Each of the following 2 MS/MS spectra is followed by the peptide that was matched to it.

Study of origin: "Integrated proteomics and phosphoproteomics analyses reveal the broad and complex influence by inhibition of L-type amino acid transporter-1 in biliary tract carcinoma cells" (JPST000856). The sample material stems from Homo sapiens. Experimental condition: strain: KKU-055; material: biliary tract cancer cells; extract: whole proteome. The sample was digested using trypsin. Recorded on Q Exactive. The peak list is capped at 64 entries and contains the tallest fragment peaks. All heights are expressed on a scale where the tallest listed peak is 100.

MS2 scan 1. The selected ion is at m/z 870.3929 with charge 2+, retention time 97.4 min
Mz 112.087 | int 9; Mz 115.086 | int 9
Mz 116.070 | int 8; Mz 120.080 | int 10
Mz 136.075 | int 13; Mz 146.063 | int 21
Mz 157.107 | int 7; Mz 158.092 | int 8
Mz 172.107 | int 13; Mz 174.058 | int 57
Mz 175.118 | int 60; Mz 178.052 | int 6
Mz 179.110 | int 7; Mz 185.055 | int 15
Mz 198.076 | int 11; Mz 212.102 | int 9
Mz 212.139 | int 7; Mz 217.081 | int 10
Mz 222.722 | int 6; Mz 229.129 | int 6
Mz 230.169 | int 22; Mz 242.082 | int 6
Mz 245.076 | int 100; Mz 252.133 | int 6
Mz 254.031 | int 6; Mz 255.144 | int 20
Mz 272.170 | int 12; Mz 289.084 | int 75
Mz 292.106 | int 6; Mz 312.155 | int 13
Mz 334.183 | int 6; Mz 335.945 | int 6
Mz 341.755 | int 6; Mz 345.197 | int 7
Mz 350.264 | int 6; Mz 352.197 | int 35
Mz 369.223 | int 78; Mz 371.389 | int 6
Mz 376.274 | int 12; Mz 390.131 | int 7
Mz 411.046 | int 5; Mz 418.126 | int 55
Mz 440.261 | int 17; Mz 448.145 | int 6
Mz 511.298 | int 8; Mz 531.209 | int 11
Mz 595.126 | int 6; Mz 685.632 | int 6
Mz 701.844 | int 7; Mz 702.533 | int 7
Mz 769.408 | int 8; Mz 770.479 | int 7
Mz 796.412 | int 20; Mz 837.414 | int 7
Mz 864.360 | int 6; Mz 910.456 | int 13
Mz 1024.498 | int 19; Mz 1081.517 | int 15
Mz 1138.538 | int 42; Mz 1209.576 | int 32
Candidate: [+42.0106]-MDELAGGGGGGPGMAAPPR [0.99]
Modifications: acetylation on the N-terminus
Chemical formula: C71H114N22O25S2
Share of listed intensity explained: 72%
Backbone bonds with an ion: 14 of 18
Order not shown by the fragments: P12-M14
Ions assigned: 245.076 [DE internal] | 369.223 [y3] | 289.084 [b2] | 175.118 [y1] | 174.058 [b1] | 418.126 [b3] | 1138.538 [y14] | 352.197 [y3-17] | 1209.576 [y15] | 146.063 [a1] | 255.144 [y2-17] | 796.412 [y8] | 1024.498 [y12] | 440.261 [y4] | 1081.517 [y13] | 910.456 [y10] | 272.170 [y2] | 531.209 [b4] | 217.081 [DE-28 internal] | 212.102 [GGP internal] | 112.087 [imm. R-17] | 158.092 [y1-17] | 511.298 [y5] | 157.107 [y1-18] | 390.131 [a3]

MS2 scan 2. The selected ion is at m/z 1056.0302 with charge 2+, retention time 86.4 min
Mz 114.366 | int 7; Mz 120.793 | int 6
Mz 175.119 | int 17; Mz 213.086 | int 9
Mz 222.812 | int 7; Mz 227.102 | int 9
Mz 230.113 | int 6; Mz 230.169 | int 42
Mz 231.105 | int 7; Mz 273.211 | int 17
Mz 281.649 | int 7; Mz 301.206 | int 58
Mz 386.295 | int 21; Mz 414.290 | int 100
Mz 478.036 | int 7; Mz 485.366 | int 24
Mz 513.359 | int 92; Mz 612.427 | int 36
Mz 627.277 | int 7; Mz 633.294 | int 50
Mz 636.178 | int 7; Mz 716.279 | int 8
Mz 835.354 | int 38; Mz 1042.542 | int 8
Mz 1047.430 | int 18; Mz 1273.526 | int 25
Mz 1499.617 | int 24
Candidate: [+229.1629]-ALVVPEPEPDSDSNQER [0.99]
Modifications: a TMT 6/10/11-plex tag on the N-terminus
Chemical formula: C86[13C]4H144N23[15N]O34
Share of listed intensity explained: 88%
Backbone bonds with an ion: 9 of 16
Order not shown by the fragments: P5-E6, P7-E8, P9-D10, S11-D12, S13-E16
Ions assigned: 414.290 [b2] | 513.359 [b3] | 301.206 [b1] | 633.294 [y5] | 230.169 [whole tag] | 835.354 [y7] | 612.427 [b4] | 1273.526 [y11] | 485.366 [a3] | 1499.617 [y13] | 386.295 [a2] | 1047.430 [y9] | 175.119 [y1] | 273.211 [a1] | 227.102 [PE internal] | 213.086 [PD internal]